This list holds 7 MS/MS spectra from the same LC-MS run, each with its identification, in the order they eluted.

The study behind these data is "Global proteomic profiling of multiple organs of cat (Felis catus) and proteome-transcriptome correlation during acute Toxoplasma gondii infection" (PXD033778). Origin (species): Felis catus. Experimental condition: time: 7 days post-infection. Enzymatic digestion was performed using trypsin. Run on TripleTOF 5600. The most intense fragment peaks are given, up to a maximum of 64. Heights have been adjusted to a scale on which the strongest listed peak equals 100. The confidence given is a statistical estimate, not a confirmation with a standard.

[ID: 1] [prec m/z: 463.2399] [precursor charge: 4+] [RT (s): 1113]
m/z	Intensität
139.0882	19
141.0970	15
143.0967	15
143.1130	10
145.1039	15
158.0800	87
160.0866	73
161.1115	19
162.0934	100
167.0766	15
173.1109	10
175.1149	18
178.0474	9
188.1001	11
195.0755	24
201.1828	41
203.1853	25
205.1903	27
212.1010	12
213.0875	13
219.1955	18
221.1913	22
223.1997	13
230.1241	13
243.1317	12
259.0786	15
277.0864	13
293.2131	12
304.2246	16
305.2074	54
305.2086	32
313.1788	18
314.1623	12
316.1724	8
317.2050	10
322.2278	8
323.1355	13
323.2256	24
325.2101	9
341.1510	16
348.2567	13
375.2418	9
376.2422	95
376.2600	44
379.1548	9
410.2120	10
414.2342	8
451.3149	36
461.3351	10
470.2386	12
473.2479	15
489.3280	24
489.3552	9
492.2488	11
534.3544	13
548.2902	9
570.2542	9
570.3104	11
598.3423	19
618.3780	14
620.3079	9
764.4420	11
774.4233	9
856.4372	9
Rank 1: [iTRAQ8plex]-ALETQM[Oxidation]EEM[Oxidation]K[iTRAQ8plex]
Confidence in the match: strong
Monoisotopic mass: 1848.9423 Da; Precursor error: -6.4 ppm; Bond coverage: 6 of 9; Protein match: Myosin heavy chain 11 (MYH11, A0ABI7XLU1); Position in protein: 1543-1552; Residues the ladder does not order: T4-M6
Peak identities: 305.2086 [intact tag], 348.2567 [a1+], 376.2422 [b1+], 451.3149 [y1+], 461.3351 [a2+], 489.3280 [b2+], 534.3544 [y2-CH4SO+], 598.3423 [y2+], 618.3780 [b3+], 856.4372 [y4+]

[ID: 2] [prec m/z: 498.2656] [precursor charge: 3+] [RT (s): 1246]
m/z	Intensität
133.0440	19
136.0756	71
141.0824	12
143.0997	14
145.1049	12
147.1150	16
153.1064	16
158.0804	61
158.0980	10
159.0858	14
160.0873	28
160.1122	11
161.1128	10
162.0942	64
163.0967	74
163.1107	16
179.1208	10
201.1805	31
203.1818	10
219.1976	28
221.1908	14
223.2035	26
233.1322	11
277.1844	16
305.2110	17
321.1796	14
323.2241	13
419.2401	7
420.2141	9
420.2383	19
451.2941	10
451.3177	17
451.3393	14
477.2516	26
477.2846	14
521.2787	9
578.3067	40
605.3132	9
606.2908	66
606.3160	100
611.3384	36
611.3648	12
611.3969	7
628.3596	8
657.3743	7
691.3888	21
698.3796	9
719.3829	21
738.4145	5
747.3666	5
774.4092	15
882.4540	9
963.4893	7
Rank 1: [iTRAQ8plex]-DGEIYC[Carbamidomethyl]K[iTRAQ8plex]
Confidence in the match: strong
Runners-up: [iTRAQ8plex]-DGELYC[Carbamidomethyl]K[iTRAQ8plex], very weak
Leucine and isoleucine cannot be told apart here.
Monoisotopic mass: 1491.7853 Da; Precursor error: -6.9 ppm; Bond coverage: 5 of 6; Residues the ladder does not order: E3-I4
Peak identities for the first candidate: 133.0440 [imm(C(cam))], 136.0756 [imm(Y)], 305.2110 [intact tag], 420.2383 [b1+], 451.3177 [y1+], 477.2516 [b2+], 578.3067 [a3+], 611.3384 [y2+], 691.3888 [a4+], 719.3829 [b4+], 774.4092 [y3+], 882.4540 [b5+]

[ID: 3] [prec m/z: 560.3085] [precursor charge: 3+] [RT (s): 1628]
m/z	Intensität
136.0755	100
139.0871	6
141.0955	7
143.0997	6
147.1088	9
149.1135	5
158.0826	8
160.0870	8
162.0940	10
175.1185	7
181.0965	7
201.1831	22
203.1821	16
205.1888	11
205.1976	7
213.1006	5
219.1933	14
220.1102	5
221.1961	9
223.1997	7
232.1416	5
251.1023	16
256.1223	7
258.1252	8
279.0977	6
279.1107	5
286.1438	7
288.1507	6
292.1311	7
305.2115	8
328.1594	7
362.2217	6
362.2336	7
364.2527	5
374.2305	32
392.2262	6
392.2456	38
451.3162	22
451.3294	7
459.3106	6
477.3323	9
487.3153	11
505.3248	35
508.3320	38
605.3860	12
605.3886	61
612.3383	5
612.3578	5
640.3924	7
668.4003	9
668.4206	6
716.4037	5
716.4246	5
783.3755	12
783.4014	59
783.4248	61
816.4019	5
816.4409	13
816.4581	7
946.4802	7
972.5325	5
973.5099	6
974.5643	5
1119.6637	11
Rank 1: [iTRAQ8plex]-SIYDYQPGK[iTRAQ8plex]
Confidence in the match: very strong
Monoisotopic mass: 1677.9187 Da; Precursor error: -9.0 ppm; Bond coverage: 8 of 8; Protein match: Sorbin and SH3 domain containing 1 (SORBS1, A0ABI7WUS8); Position in protein: 710-718; Residues the ladder does not order: none
Peak identities: 136.0755 [imm(Y)], 251.1023 [internal-YD-CO], 279.0977 [internal-YD], 305.2115 [intact tag], 364.2527 [a1+], 392.2456 [b1+], 451.3162 [y1+], 477.3323 [a2+], 487.3153 [b2-H2O+], 505.3248 [b2+], 508.3320 [y2+], 605.3886 [y3+], 640.3924 [a3+], 668.4003 [b3+], 716.4246 [y4-NH3+], 783.4248 [b4+], 946.4802 [b5+]

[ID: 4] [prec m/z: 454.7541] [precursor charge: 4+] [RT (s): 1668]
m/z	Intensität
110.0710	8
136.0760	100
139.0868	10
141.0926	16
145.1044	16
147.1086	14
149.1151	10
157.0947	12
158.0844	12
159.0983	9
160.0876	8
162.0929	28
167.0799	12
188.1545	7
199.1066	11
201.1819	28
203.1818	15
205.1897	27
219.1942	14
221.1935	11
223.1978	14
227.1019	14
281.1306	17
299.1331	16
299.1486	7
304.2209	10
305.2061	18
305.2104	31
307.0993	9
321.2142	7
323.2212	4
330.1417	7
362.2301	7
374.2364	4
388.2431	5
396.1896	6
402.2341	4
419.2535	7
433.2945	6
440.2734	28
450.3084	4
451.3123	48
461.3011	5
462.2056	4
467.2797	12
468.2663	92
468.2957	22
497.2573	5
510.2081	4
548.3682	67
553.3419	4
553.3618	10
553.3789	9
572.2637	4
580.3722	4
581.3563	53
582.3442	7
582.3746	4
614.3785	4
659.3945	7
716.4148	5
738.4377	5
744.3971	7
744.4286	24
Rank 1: [iTRAQ8plex]-YLYPSNPEPK[iTRAQ8plex]
Confidence in the match: strong
Monoisotopic mass: 1815.0028 Da; Precursor error: -8.5 ppm; Bond coverage: 4 of 9; Residues the ladder does not order: Y1-L2, P4-E8
Peak identities: 136.0760 [imm(Y)], 299.1331 [internal-PSN], 305.2104 [intact tag], 396.1896 [internal-PSNP], 440.2734 [a1+], 451.3123 [y1+], 548.3682 [y2+], 553.3618 [a2+], 581.3563 [b2+], 659.3945 [y3-H2O+], 716.4148 [a3+], 744.4286 [b3+]

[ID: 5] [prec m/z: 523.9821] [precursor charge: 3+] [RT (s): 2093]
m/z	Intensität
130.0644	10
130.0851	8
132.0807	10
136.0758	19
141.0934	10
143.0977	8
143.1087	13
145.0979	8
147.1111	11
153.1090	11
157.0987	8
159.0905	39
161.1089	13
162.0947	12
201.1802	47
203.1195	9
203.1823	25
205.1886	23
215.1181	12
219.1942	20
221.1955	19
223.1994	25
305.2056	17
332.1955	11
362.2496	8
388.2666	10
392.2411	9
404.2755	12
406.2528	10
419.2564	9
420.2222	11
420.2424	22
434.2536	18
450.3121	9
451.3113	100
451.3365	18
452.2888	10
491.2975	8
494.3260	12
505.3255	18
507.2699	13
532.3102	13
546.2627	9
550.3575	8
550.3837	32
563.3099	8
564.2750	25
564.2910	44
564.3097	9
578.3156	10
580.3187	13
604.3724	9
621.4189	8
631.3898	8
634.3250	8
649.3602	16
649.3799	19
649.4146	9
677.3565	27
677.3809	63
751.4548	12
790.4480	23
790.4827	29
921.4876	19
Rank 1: [iTRAQ8plex]-DSGILMVVK[iTRAQ8plex]
Confidence in the match: very strong
Monoisotopic mass: 1568.9421 Da; Precursor error: -11.2 ppm; Bond coverage: 8 of 8; Residues the ladder does not order: none
Peak identities: 392.2411 [a1+], 420.2424 [b1+], 451.3113 [y1+], 507.2699 [b2+], 550.3837 [y2+], 564.2910 [b3+], 649.3799 [a4+], 677.3809 [b4+], 790.4480 [b5+], 921.4876 [b6+]

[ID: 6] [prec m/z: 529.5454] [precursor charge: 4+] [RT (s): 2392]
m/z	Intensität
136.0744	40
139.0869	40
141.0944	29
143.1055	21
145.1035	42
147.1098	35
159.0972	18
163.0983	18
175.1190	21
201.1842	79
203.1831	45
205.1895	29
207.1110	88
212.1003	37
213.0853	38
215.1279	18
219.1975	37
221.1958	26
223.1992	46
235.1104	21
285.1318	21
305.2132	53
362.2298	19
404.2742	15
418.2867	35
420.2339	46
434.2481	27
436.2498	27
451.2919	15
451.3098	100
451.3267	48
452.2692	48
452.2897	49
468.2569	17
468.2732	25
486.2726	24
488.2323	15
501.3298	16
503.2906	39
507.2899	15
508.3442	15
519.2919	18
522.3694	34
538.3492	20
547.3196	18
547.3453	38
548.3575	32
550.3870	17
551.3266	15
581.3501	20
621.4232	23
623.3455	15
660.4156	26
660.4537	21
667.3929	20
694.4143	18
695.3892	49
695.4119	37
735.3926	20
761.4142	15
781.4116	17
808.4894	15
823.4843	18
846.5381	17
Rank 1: [iTRAQ8plex]-YLNIFGESQPNPK[iTRAQ8plex]
Confidence in the match: strong
Monoisotopic mass: 2114.1622 Da; Precursor error: -4.6 ppm; Bond coverage: 6 of 12; Protein match: EF-hand domain-containing protein (SLC25A13, A0ABI7WB65); Position in protein: 60-72; Residues the ladder does not order: F5-N11
Peak identities: 136.0744 [imm(Y)], 305.2132 [intact tag], 451.3098 [y1+], 468.2732 [b1+], 548.3575 [y2+], 581.3501 [b2+], 667.3929 [a3+], 695.4119 [b3+], 808.4894 [b4+]

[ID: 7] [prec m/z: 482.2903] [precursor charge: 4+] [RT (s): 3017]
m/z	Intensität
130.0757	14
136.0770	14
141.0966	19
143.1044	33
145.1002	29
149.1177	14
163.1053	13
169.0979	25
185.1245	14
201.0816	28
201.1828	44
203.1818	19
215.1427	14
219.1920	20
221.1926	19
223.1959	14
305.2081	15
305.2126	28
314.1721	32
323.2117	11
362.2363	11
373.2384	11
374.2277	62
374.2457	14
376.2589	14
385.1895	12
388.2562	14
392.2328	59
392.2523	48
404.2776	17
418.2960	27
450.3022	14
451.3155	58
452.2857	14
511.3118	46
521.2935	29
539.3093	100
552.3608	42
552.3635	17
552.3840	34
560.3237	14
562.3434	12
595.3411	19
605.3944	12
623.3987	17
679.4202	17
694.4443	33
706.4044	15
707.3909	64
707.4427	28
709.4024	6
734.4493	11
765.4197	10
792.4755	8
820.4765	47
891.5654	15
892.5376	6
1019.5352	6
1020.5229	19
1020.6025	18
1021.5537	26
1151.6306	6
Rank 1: [iTRAQ8plex]-SFPALAELVAATK[iTRAQ8plex]
Confidence in the match: very strong
Monoisotopic mass: 1925.1447 Da; Precursor error: -6.5 ppm; Bond coverage: 8 of 12; Protein match: Conserved oligomeric Golgi complex subunit 2 (RUBCNL, A0ABI7XVL6); Position in protein: 922-934; Residues the ladder does not order: P3-A4, A6-V9
Peak identities: 305.2126 [intact tag], 388.2562 [y5-H2O++], 392.2523 [b1+], 451.3155 [y1+], 511.3118 [a2+], 521.2935 [b2-H2O+], 539.3093 [b2+], 552.3635 [y2+], 595.3411 [internal-PALAEL], 605.3944 [y3-H2O+], 623.3987 [y3+], 694.4443 [y4+], 707.3909 [b4+], 820.4765 [b5+]